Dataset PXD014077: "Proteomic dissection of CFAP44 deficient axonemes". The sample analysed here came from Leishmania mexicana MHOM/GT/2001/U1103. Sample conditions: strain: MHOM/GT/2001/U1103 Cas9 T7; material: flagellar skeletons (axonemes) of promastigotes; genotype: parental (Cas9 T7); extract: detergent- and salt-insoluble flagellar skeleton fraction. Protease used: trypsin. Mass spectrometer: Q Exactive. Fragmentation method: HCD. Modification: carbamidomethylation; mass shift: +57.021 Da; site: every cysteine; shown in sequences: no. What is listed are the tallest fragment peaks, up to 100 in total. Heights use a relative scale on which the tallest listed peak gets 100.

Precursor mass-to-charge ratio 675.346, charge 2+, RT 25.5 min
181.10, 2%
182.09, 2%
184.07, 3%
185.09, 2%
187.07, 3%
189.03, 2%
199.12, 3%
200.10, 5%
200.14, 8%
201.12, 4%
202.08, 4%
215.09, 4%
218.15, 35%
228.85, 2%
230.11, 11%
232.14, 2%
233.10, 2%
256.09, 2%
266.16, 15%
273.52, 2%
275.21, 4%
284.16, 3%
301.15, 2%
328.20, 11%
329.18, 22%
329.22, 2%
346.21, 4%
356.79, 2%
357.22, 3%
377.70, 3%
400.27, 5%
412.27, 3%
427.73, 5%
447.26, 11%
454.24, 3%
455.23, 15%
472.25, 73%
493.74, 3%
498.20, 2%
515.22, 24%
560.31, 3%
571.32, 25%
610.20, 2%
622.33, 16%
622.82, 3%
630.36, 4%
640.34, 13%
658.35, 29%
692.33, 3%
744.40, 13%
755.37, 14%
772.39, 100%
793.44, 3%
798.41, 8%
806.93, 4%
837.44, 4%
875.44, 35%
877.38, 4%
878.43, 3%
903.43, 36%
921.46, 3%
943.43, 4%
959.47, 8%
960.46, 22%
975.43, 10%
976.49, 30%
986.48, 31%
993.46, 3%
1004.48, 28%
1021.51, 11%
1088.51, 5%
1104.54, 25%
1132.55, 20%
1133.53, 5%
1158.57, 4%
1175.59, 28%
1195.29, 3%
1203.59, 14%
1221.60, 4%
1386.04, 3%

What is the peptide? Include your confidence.
* RSLDVSNMTQAK (99%)

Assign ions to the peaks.
y2+ 218.15; y3+ 346.21; y4+ 447.26; y6+ 692.33; y9+ 993.46; b3+ 357.22; b4+ 472.25; b5+ 571.32; b6+ 658.35; b7+ 772.39; b8+ 903.43; b9+ 1004.48; b11+ 1203.59; y2-H2O+ 200.14; y2-NH3+ 201.12; y3-H2O+ 328.20; y3-NH3+ 329.18; b4-H2O+ 454.24; b4-NH3+ 455.23; b6-H2O+ 640.34; b7-NH3+ 755.37; b7-H2O++ 377.70; b9-H2O+ 986.48; b9-H2O++ 493.74; a6+ 630.36; a7+ 744.40; a8+ 875.44; a9+ 976.49; a11+ 1175.59; int. SN-H2O 184.07; int. QA 200.10; int. SN 202.08; int. MT-H2O 215.09; int. TQ 230.11; int. MT 233.10; int. VSN 301.15

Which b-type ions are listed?
b3, b4, b5, b6, b7, b8, b9 and b11.